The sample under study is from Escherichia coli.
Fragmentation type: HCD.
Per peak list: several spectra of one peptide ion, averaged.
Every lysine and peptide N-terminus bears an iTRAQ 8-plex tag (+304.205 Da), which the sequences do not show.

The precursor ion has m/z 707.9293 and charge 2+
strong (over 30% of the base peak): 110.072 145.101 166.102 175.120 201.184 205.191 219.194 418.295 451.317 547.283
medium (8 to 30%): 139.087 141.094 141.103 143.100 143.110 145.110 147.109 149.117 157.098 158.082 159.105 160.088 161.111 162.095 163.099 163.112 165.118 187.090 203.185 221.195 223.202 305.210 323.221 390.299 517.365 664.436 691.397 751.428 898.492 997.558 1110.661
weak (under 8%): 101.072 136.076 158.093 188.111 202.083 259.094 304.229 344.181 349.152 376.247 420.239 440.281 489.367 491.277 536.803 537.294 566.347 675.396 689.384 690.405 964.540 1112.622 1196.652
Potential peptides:
- LVFGQDK (prob. 99%)
Modifications: only the fixed ones
Theoretical neutral mass: 1413.8441 Da
Explained intensity: 20%
Organism: Escherichia coli
Order not shown by the fragments: G4-Q5
Fragment annotation: 101.072 immonium Q, 305.210 cleaved tag, 390.299 a1, 418.295 b1, 451.317 y1, 489.367 a2, 517.365 b2, 566.347 y2, 664.436 b3, 751.428 y4, 898.492 y5, 964.540 b6, 997.558 y6